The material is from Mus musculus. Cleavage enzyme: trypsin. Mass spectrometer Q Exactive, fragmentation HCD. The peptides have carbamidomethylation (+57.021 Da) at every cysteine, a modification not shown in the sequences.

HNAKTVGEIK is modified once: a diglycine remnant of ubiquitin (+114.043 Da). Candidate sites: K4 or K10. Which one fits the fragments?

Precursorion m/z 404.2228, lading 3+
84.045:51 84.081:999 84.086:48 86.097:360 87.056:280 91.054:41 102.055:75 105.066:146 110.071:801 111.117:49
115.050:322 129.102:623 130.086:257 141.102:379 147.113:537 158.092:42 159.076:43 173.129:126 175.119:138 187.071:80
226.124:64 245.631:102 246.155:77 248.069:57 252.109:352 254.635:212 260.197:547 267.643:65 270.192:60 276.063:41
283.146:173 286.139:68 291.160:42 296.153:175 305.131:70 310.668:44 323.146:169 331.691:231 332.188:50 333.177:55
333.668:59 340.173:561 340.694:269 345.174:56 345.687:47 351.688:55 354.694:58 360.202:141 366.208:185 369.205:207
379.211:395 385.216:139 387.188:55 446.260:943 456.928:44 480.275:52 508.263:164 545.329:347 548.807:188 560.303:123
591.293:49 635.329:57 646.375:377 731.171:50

The location is K4: HNAK(+114.04)TVGEIK. Looking at y1 at 147.113, y2 at 260.197 and y4 at 446.260, the match is with K4, not with K10.

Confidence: high
Identified fragments: immonium E-H2O 84.045; immonium K-NH3 84.081; immonium L/I 86.097; immonium N 87.056; immonium E 102.055; immonium H 110.071; y1-H2O 129.102; y1-NH3 130.086; y1 147.113; b2 252.109; y2 260.197; b4²⁺ 283.146; internal-VGE 286.139; b3 323.146; b5²⁺ 333.668; internal-TVGE 387.188; y4 446.260; y8²⁺ 480.275; y5 545.329; y6 646.375